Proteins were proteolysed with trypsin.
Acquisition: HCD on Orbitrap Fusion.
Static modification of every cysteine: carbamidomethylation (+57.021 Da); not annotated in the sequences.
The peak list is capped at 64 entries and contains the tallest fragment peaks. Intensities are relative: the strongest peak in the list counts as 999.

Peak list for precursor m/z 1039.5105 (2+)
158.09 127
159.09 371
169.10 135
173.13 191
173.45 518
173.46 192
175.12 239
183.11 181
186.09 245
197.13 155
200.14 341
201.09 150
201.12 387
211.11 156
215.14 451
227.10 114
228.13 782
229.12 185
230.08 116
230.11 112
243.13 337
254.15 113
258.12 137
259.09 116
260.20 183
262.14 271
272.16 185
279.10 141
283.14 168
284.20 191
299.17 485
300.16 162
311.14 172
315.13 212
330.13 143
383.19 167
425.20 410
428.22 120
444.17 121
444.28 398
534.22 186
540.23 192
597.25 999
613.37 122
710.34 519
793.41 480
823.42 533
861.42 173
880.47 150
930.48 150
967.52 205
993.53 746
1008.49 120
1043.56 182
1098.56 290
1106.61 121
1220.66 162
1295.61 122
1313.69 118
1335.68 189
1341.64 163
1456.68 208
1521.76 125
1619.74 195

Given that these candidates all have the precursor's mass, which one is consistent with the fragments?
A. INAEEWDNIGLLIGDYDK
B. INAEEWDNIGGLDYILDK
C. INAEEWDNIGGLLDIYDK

Candidate A: INAEEWDNIGLLIGDYDK.

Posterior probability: 0.99
Assignments: y2 262.14, y3 425.20, y4 540.23, y5 597.25, y6 710.34, y7 823.42, y9 993.53, y10 1106.61, y11 1220.66, y12 1335.68, y13 1521.76, b2 228.13, b3 299.17, b4 428.22, b2-NH3 211.11, a2 200.14, int NA-CO 158.09, int NA 186.09, int AE 201.09, int DN 230.08, int EE 259.09, int DY 279.10, int IGL 284.20, int NAE 315.13, int AEE 330.13, int NAEE 444.17, W immonium 159.09
Further peaks fit a co-eluting peptide: FNRDTNIFATDAVIAYVNGEIPYSADLK (3+, m/z 1039.86): y2 260.20, y7 793.41, b7 861.42, b8 1008.49, b11 1295.61